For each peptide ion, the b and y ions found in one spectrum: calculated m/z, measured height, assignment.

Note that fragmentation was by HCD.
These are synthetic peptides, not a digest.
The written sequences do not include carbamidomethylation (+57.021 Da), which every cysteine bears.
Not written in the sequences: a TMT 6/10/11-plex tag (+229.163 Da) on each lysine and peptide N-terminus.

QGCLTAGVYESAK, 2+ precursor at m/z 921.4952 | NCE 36
358.23:88.0 [b1]
376.28:100.0 [y1]
415.25:37.0 [b2]
447.31:37.0 [y2]
534.34:94.0 [y3]
575.28:58.0 [b3]
663.39:42.0 [y4]
688.36:43.0 [b4]
789.41:65.0 [b5]
826.45:94.0 [y5]
860.45:68.0 [b6]
917.47:79.0 [b7]
925.52:13.0 [y6]
982.54:73.0 [y7]
1016.54:76.0 [b8]
1053.58:67.0 [y8]
1154.63:73.0 [y9]
1179.60:36.0 [b9]
1267.71:16.0 [y10]
1308.65:47.0 [b10]
1466.71:12.0 [b12]
1484.76:59.0 [y12]

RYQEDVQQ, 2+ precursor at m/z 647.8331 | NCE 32
147.08:21.0 [y1]
275.14:6.0 [y2]
374.20:2.0 [y3]
386.27:3.0 [b1]
403.72:7.0 [b4^2]
461.24:100.0 [b5^2]
510.77:19.0 [b6^2]
549.33:2.0 [b2]
574.80:70.0 [b7^2]
806.44:3.0 [b4]
921.46:25.0 [b5]
1020.53:17.0 [b6]
1148.59:14.0 [b7]

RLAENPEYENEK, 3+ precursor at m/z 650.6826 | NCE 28
193.64:4.0 [b1^2]
285.70:3.0 [b3^2]
310.18:2.0 [y3^2]
350.22:24.0 [b4^2]
376.28:39.0 [y1]
386.27:7.0 [b1]
407.24:44.0 [b5^2]
455.77:34.0 [b6^2]
499.36:2.0 [b2]
505.32:27.0 [y2]
520.29:100.0 [b7^2]
569.28:4.0 [y7^2]
570.39:4.0 [b3]
601.82:22.0 [b8^2]
619.36:48.0 [y3]
666.34:20.0 [b9^2]
699.44:16.0 [b4]
723.36:8.0 [b10^2]
748.40:39.0 [y4]
787.89:5.0 [b11^2]
813.48:47.0 [b5]
911.47:40.0 [y5]
1039.57:26.0 [b7]
1137.56:9.0 [y7]
1202.64:4.0 [b8]
1251.61:3.0 [y8]
1331.68:4.0 [b9]

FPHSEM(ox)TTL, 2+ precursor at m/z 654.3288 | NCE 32
132.10:1.0 [y1]
233.15:14.0 [y2]
334.20:2.0 [y3]
349.69:15.0 [b4^2]
377.24:30.0 [b1]
414.22:66.0 [b5^2]
474.29:4.0 [b2]
481.23:4.0 [y4]
487.73:100.0 [b6^2]
538.26:35.0 [b7^2]
588.78:12.0 [b8^2]
611.35:42.0 [b3]
698.38:14.0 [b4]
827.42:29.0 [b5]
931.42:5.0 [y8]
974.46:5.0 [b6]

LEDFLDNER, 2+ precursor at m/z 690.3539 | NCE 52
175.12:72.0 [y1]
304.16:9.0 [y2]
343.25:21.0 [b1]
418.20:35.0 [y3]
472.30:21.0 [b2]
533.23:3.0 [y4]
587.32:100.0 [b3]
646.32:1.0 [y5]
734.39:11.0 [b4]
793.38:7.0 [y6]
847.48:1.0 [b5]
962.50:3.0 [b6]